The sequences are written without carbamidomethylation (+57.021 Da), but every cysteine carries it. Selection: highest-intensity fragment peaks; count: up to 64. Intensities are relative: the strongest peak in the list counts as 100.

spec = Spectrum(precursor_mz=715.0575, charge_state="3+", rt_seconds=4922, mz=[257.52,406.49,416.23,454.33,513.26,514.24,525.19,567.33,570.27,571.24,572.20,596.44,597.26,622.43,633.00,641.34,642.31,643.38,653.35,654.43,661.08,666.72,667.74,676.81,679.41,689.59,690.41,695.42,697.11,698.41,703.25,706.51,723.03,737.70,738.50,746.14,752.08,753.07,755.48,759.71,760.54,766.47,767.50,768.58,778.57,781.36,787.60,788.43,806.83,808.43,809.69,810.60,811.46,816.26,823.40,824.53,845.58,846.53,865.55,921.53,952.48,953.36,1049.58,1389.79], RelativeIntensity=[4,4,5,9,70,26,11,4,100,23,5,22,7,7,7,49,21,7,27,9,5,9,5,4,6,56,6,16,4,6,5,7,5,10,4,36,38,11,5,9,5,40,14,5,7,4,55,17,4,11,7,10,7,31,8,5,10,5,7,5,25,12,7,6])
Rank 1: GLP(ox)GIAGALGEP(ox)GPLGIAGPP(ox)GAR - 65% or GLP(ox)GIAGALGEPGP(ox)LGIAGPP(ox)GAR - 5%
Too few site-determining ions to place the modification firmly.
Neutral mass: 2142.151 Da
Marked peaks, assuming the first:
mz,ion
416.23,y4
454.33,b5
513.26,y5
514.24,y5+i
525.19,b6
570.27,y6
571.24,y6+i
596.44,y13^2
641.34,y7
642.31,y7+i
653.35,b8
654.43,b8+i
661.08,y14^2
666.72,b15^2
689.59,y15^2
695.42,b16^2
746.14,y16^2
752.08,b17^2
766.47,b9
767.50,b9+i
778.57,b18-H2O^2
781.36,y17^2
787.60,b18^2
816.26,b19^2
823.40,b10
824.53,b10+i
845.58,y19^2
952.48,b11
953.36,b11+i
1389.79,b16

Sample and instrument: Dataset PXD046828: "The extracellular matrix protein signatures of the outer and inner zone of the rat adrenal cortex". This sample is of Rattus norvegicus origin. The peptides result from digestion with trypsin. Fragmentation was carried out by CID, with LTQ Orbitrap Velos as the instrument. Fragments were measured at unit resolution, so match them within 0.5 m/z.